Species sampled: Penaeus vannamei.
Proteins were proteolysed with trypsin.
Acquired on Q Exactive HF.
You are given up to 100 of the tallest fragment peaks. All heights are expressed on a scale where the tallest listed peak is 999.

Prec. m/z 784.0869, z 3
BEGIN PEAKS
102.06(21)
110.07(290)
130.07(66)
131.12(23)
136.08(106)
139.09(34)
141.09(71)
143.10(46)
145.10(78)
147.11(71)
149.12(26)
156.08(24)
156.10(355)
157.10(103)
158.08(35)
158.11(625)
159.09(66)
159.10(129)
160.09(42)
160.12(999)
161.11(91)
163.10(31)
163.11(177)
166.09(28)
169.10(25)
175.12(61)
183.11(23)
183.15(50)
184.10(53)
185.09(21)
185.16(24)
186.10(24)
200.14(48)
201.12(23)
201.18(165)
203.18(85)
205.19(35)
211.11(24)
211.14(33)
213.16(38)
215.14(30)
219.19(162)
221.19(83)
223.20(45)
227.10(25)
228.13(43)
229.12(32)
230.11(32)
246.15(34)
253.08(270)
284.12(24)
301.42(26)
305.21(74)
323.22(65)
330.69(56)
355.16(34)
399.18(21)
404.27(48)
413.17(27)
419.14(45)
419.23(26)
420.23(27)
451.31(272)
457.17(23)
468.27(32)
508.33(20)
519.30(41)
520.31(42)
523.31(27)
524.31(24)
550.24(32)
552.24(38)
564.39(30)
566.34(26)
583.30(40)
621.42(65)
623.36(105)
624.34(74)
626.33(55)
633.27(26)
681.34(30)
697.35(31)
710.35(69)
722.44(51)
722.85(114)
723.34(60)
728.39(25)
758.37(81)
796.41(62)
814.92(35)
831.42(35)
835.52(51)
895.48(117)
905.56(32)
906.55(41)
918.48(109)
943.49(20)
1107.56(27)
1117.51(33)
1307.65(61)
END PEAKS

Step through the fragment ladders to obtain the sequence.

The precursor appears at m/z 784.0869 with charge 3+; its neutral mass is 2349.239 Da.

Series: y; read from: C-terminus; start: water plus a proton (19.018):
y1 451.31: +432.29 = K(+304.21)
y2 566.34: +115.03 = a mass that would fit D
y3 623.36: +57.02 = G
y4 722.44: +99.08 = V
y5 835.52: +113.08 = L/I
y6 906.55: +71.03 = A
Subtract the last y ion from the whole peptide (MH+): 1443.70 = residues left unassigned

The b series goes from the N-terminus, and its starting value is a proton (1.007):
b1 468.27: +467.26 = Y with the terminal +304.21
b2 583.30: +115.03 = D
b3 697.35: +114.05 = N
b4 796.41: +99.06 = V
b5 895.48: +99.07 = V
b7 1107.56: +212.08 = a gap that may be D + P (this step gives no order)
b9 1307.65: +200.09 = a gap that may be A + E (this step gives no order)

Given the precursor mass, the b ion at 1307.65 and the y ion at 906.55 break bonds that are 137.05 apart: H

What the steps support is [+304.2054]-YDNVV[212.08 Da][200.09 Da]HALVG[115.03 Da]K[+304.2054]; they leave the rest open. Leu and Ile weigh the same, so both are written L.

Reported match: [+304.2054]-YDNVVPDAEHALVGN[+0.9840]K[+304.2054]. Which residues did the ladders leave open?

The gap of 212.08 is PD, calculated 212.080.
The gap of 200.09 is AE, calculated 200.080.
The gap of 115.03 is N[+0.9840], calculated 115.027.
Calculated mass 2349.243 Da; observed 2349.239 Da.

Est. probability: 0.99
Matched peaks: E immonium (102.06); H immonium (110.07); Y immonium (136.08); int PDA (284.12); int PDAE (413.17); y1 (451.31); b1 (468.27); y2 (566.34); b2 (583.30); y3 (623.36); b3 (697.35); y4 (722.44); b10++ (722.85); y11++ (728.39); b11++ (758.37); b4 (796.41); b12++ (814.92); y5 (835.52); b5 (895.48); y6 (906.55); b7 (1107.56); b9 (1307.65)